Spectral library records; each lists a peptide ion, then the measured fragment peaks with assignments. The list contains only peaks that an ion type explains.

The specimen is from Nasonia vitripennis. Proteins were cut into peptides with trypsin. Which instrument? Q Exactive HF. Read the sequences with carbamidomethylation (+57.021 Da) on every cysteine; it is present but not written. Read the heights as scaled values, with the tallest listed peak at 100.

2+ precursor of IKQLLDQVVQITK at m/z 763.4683
129.102:100 y(1)-H2O;130.086:16 y(1)-NH3;147.113:27 y(1)
242.185:24 b(2);248.161:24 y(2);327.202:6 internal QVV
361.246:12 y(3);370.247:22 b(3);483.328:11 b(4)
489.300:12 y(4);588.369:14 y(5);633.873:10 y(11)-H2O²⁺
706.927:20 y(12)²⁺;815.496:10 y(7);930.520:32 y(8)
1043.607:22 y(9);1148.645:21 b(10)-NH3;1156.681:22 y(10)
1267.725:11 y(11)-NH3;1284.741:20 y(11)
Confidence: 99%

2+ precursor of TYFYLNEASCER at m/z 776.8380
120.081:27 immonium F;136.076:28 immonium Y;175.119:17 y(1)
228.133:5 internal LN;237.123:100 a(2);265.118:75 b(2)
283.143:31 internal YF-CO;311.138:20 internal YF;394.173:6 b(3)-H2O
412.186:36 b(3);464.189:7 y(3);551.223:19 y(4)
622.261:35 y(5);751.302:24 y(6);865.346:71 y(7)
961.406:5 y(8)-NH3;978.428:59 y(8);1141.493:53 y(9)
1288.562:41 y(10)
Confidence: 99%

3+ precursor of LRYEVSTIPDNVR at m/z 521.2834
136.075:16 immonium Y;175.119:12 y(1);187.144:5 internal TI-CO
197.128:4 internal TI-H2O;215.138:4 internal TI;265.118:3 internal YE-CO
274.187:4 y(2);293.112:3 internal YE;300.658:26 y(5)²⁺
327.130:3 internal PDN;388.230:16 y(3);503.255:12 y(4)
562.297:10 b(4);583.279:5 y(5)-NH3;600.309:100 y(5)
661.366:9 b(5);713.396:4 y(6);730.384:6 b(6)-H2O
748.395:4 b(6);821.448:8 a(7);831.434:22 b(7)-H2O
849.445:30 b(7);962.535:6 b(8)
Confidence: 99%

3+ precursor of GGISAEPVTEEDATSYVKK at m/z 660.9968
147.113:10 y(1);159.076:15 internal SA;169.133:24 internal PV-CO
173.129:5 internal IS-CO;197.128:14 internal PV;200.139:6 a(3)
201.123:12 internal IS;223.108:9 internal SY-CO;227.103:5 internal EP
228.134:14 b(3);251.102:6 internal SY;275.207:11 y(2)
280.165:5 internal PVT-H2O;288.119:7 internal SAE;297.156:5 b(4)-H2O
298.176:8 internal PVT;315.166:11 b(4);374.276:5 y(3)
537.336:6 y(4);624.372:7 y(5);635.811:13 y(11)²⁺
671.286:5 internal PVTEED;724.866:12 y(13)-H2O²⁺;733.871:100 y(13)²⁺
789.387:18 y(14)-H2O²⁺;796.455:10 y(7);798.391:8 y(14)²⁺
833.911:6 y(15)²⁺;877.427:22 y(16)²⁺;911.484:12 y(8)
1040.524:18 y(9);1169.567:15 y(10);1270.616:39 y(11)
1369.688:7 y(12);1466.738:16 y(13)
Confidence: 99%

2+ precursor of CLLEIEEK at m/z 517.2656
84.045:3 immonium E-H2O;84.081:8 immonium K-NH3;86.097:49 immonium L/I
102.055:4 immonium E;129.102:15 y(1)-H2O;130.086:6 y(1)-NH3
133.043:19 a(1);147.113:12 y(1);199.180:5 internal LL-CO
215.138:6 internal LE-CO;227.175:2 internal LL;243.133:13 internal LE
246.126:100 a(2);258.144:12 y(2)-H2O;259.092:4 internal EE
274.121:29 b(2);276.155:17 y(2);356.216:5 internal LLE
372.176:6 internal EIE;405.199:7 y(3);485.261:5 internal LEIE
498.235:2 b(4)-H2O;501.218:2 internal EIEE;508.262:5 precursor-H2O²⁺
629.314:6 y(5)-H2O;647.324:19 y(5);760.407:51 y(6)
873.486:4 y(7)
Confidence: 99%